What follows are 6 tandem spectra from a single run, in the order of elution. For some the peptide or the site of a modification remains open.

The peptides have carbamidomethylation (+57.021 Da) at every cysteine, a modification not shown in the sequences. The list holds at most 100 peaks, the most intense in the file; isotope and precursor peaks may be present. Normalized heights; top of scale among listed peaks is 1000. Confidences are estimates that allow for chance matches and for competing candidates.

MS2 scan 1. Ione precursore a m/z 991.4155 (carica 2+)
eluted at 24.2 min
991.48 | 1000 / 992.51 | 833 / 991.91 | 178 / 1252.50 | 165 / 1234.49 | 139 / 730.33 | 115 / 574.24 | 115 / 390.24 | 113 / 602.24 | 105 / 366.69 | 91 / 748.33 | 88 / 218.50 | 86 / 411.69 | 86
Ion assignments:
m/z 390.24: y3 +KDK
m/z 1252.50: y10
m/z 602.24: b5
m/z 730.33: b6 +K
m/z 1234.49: b10
Best hit: MADFHKEEMDDQDKDK 0.90
Elemental formula: C81H124N22O32S2 | Measured neutral mass: 1980.816 Da

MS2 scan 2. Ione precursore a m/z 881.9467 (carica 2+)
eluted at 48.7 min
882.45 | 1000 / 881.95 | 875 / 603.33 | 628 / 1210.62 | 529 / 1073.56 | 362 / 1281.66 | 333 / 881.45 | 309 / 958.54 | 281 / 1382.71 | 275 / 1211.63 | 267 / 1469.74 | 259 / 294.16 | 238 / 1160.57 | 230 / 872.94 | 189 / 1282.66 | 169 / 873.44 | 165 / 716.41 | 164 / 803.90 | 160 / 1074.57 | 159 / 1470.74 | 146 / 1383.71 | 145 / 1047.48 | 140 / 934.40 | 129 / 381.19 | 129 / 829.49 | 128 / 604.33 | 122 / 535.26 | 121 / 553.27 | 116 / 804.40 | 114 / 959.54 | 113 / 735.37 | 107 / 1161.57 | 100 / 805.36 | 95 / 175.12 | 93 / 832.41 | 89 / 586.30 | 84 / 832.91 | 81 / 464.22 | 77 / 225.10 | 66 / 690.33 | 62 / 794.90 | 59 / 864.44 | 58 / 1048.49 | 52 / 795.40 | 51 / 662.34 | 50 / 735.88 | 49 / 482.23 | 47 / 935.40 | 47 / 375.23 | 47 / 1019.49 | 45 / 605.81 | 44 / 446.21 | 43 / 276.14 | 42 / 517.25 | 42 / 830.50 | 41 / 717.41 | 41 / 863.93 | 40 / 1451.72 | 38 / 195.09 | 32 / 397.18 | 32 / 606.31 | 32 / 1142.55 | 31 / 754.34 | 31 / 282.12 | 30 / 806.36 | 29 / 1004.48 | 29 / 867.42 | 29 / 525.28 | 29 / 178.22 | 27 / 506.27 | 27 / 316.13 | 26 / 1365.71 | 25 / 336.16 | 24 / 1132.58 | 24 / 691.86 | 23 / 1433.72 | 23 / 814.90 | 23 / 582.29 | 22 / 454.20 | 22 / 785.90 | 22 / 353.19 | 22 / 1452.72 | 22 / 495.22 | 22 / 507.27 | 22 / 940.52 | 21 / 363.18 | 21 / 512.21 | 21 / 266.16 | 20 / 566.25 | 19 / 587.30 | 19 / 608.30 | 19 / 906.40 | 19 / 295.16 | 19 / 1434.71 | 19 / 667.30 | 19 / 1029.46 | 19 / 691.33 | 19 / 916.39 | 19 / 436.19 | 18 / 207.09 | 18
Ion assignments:
m/z 175.12: y1 +R
m/z 375.23: y3 +SI
m/z 506.27: y4 +M
m/z 603.33: y5 +P
m/z 716.41: y6 +I
m/z 829.49: y7 +I
m/z 958.54: y8 +E
m/z 1073.56: y9 +D
m/z 1210.62: y10 +H
m/z 605.81: y10^2
m/z 1281.66: y11 +A
m/z 1382.71: y12 +T
m/z 691.86: y12^2
m/z 1469.74: y13 +S
m/z 735.37: y13^2
m/z 803.90: y14^2 +H
m/z 832.41: y15^2 +G
m/z 294.16: b3 +VGH
m/z 381.19: b4 +S
m/z 482.23: b5 +T
m/z 553.27: b6 +A
m/z 690.33: b7 +H
m/z 805.36: b8 +D
m/z 934.40: b9 +E
m/z 1047.48: b10 +I
m/z 1160.57: b11 +I
m/z 794.90: b15^2
m/z 586.30: y5-NH3
m/z 940.52: y8-H2O
m/z 1451.72: y13-H2O
m/z 276.14: b3-H2O
m/z 363.18: b4-H2O
m/z 464.22: b5-H2O
m/z 535.26: b6-H2O
m/z 916.39: b9-H2O
m/z 1029.46: b10-H2O
m/z 1142.55: b11-H2O
m/z 266.16: a3
m/z 353.19: a4
m/z 525.28: a6
m/z 662.34: a7
m/z 906.40: a9
m/z 1019.49: a10
m/z 1132.58: a11
m/z 872.94: parent-H2O^2
m/z 881.95: parent^2
m/z 195.09: internal GH
m/z 207.09: internal HS-H2O
m/z 225.10: internal HS
m/z 282.12: internal GHS
m/z 316.13: internal PMS
m/z 397.18: internal HSTA
m/z 495.22: internal HDEI
m/z 295.16: b3 isotope
m/z 587.30: y5-NH3 isotope
m/z 604.33: y5 isotope
m/z 606.31: y10^2 isotope
m/z 691.33: b7 isotope
m/z 717.41: y6 isotope
m/z 735.88: y13^2 isotope
m/z 795.40: b15^2 isotope
m/z 804.40: y14^2 isotope
m/z 806.36: b8 isotope
m/z 830.50: y7 isotope
m/z 832.91: y15^2 isotope
m/z 873.44: parent-H2O^2 isotope
m/z 882.45: parent^2 isotope
m/z 935.40: b9 isotope
m/z 959.54: y8 isotope
m/z 1048.49: b10 isotope
m/z 1074.57: y9 isotope
m/z 1161.57: b11 isotope
m/z 1211.63: y10 isotope
m/z 1282.66: y11 isotope
m/z 1383.71: y12 isotope
m/z 1452.72: y13-H2O isotope
m/z 1470.74: y13 isotope
Best hit: VGHSTAHDEIIPMSIR 0.99
Elemental formula: C75H123N23O24S | Measured neutral mass: 1761.879 Da

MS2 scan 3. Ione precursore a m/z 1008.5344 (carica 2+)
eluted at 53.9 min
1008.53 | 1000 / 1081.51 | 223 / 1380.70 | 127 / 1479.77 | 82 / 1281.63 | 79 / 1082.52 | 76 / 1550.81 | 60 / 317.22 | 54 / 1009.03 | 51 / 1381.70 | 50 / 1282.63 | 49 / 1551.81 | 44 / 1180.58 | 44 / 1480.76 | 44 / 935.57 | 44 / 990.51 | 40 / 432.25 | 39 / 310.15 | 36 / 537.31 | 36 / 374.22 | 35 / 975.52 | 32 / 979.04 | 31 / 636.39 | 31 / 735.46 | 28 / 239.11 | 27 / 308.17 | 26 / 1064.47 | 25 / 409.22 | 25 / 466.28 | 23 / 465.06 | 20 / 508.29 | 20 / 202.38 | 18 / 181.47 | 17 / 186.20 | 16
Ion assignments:
m/z 374.22: y3 +AQR
m/z 1081.51: y9
m/z 1180.58: y10 +V
m/z 1281.63: y11 +T
m/z 1380.70: y12 +V
m/z 1479.77: y13 +V
m/z 1550.81: y14 +A
m/z 466.28: b4
m/z 537.31: b5 +A
m/z 636.39: b6 +V
m/z 735.46: b7 +V
m/z 935.57: b9 +TV
m/z 239.11: internal TH
m/z 308.17: internal HAV
m/z 310.15: internal THA
m/z 409.22: internal VTHA
m/z 1082.52: y9 isotope
m/z 1282.63: y11 isotope
m/z 1381.70: y12 isotope
m/z 1480.76: y13 isotope
m/z 1551.81: y14 isotope
Best hit: KVTHAVVTVPAYFNDAQR 0.90
Elemental formula: C91H142N26O26 | Measured neutral mass: 2015.054 Da

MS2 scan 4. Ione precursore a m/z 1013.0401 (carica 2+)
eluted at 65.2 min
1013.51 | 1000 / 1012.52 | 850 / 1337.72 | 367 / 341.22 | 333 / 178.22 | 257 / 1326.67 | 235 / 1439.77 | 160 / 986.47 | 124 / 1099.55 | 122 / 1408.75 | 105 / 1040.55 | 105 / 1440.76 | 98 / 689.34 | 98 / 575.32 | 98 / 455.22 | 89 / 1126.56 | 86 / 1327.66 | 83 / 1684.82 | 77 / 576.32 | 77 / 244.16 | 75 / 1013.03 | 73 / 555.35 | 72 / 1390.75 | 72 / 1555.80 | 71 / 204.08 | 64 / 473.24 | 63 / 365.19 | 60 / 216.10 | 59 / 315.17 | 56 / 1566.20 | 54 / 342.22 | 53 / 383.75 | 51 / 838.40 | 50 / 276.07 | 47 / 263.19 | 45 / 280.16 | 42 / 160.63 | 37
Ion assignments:
m/z 244.16: y2 +PK
m/z 341.22: y3 +P
m/z 1126.56: y10
m/z 1326.67: y12 +TV
m/z 1439.77: y13 +I
m/z 315.17: b3 +SLN
m/z 473.24: b5 +TG
m/z 455.22: b5-H2O
m/z 342.22: y3 isotope
Best hit: SLNTGIITVQNYGSHVPPK 0.90
Elemental formula: C90H145N25O28 | Measured neutral mass: 2024.066 Da

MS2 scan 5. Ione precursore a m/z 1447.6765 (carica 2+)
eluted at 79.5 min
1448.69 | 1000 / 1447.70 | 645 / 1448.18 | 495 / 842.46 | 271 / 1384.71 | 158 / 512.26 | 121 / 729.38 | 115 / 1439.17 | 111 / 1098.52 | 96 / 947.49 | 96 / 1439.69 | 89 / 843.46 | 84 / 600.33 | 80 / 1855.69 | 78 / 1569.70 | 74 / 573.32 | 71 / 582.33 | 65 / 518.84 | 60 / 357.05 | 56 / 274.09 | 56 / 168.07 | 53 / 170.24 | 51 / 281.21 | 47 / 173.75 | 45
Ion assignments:
m/z 512.26: y4
m/z 600.33: b5
m/z 729.38: b6 +E
m/z 842.46: b7 +I
m/z 582.33: b5-H2O
m/z 1439.17: parent-NH3^2
m/z 843.46: b7 isotope
m/z 1439.69: parent-NH3^2 isotope
Best hit: LTQKEEIPEEELNEDVEEIDHAER 0.60
Measured neutral mass: 2893.338 Da

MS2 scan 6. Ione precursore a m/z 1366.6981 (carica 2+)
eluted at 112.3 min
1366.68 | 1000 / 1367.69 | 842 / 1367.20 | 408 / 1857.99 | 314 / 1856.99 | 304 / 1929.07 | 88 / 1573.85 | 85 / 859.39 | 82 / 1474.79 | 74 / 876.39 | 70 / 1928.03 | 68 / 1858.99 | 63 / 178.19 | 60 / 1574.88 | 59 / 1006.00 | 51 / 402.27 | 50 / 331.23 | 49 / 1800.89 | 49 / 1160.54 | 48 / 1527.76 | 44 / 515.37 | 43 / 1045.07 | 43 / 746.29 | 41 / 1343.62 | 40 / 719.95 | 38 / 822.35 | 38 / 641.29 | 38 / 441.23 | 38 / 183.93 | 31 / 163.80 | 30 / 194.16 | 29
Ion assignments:
m/z 331.23: y3 +LAK
m/z 402.27: y4 +A
m/z 515.37: y5 +L
m/z 1474.79: y14
m/z 1573.85: y15 +V
m/z 1856.99: y18 +PAD
m/z 1928.03: y19 +A
m/z 876.39: b8
m/z 859.39: b8-NH3
m/z 1857.99: y18 isotope
m/z 1858.99: y18 2nd isotope
Best hit: LGNNCVFAPADVTSEKDVQTALALAK 0.90
Elemental formula: C118H194N32O40S | Measured neutral mass: 2731.382 Da

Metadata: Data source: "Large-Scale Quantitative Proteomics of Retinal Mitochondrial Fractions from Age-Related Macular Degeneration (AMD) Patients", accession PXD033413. Derived from Homo sapiens. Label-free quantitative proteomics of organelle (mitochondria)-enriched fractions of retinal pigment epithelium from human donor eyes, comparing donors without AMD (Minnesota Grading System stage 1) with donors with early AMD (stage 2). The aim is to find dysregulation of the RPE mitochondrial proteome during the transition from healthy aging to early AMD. RPE pellets freeze/thawed, differential centrifugation to organelle-enriched fraction; surfactant cocktail extraction, precipitation, on-pellet tryptic digestion; nano-LC (65 cm C18, 180 min) Orbitrap Fusion Lumos DDA, HCD, 240k MS1 (IonStar label-free). The peptides result from digestion with trypsin. Run on Orbitrap Fusion Lumos.